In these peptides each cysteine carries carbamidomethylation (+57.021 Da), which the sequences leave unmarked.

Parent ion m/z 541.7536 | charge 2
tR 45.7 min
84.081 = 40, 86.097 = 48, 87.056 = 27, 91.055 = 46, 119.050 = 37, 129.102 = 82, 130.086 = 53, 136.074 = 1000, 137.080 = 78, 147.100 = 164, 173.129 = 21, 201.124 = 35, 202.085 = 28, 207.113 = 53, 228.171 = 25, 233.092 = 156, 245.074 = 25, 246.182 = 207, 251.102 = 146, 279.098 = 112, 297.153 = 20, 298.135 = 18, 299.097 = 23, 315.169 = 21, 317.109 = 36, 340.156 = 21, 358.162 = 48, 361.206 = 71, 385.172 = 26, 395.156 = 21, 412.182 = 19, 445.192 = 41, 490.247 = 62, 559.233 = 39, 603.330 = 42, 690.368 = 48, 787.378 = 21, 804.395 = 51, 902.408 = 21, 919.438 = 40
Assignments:
m/z 246.182: y2 +VK
m/z 361.206: y3 +D
m/z 490.247: y4 +E
m/z 603.330: y5 +L
m/z 690.368: y6 +S
m/z 804.395: y7 +N
m/z 919.438: y8 +D
m/z 279.098: b2 +YD
m/z 129.102: y1-H2O
m/z 130.086: y1-NH3
m/z 228.171: y2-H2O
m/z 787.378: y7-NH3
m/z 902.408: y8-NH3
m/z 251.102: a2
m/z 173.129: int SL-CO
m/z 201.124: int SL
m/z 245.074: int ED
m/z 299.097: int DNS-H2O
m/z 317.109: int DNS
m/z 358.162: int LED
m/z 445.192: int SLED
m/z 84.081: immonium K-NH3
m/z 86.097: immonium L/I
m/z 87.056: immonium N
m/z 136.074: immonium Y
m/z 137.080: immonium Y+i
Sequences that fit:
#1 YDNSLEDVK, 0.99
PTMs: none
Elemental formula: C46H71N11O19
Calculated monoisotopic mass: 1081.4928 Da
Mass error: -0.1 ppm
Share of listed intensity explained: 78%
Backbone bonds with an ion: 7 of 8
Precursor neutral mass: 1081.493 Da

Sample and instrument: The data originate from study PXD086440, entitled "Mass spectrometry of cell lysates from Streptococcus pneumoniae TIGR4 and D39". Species in the dataset: Streptococcus pneumoniae TIGR4 and Streptococcus pneumoniae D39. Sample details: strain: D39; genotype: wild type; material: cell lysate; extract: size-exclusion fractions 4-5, >10 kDa, SDS-PAGE band. Proteolytic enzyme: trypsin. The instrument was Q Exactive HF.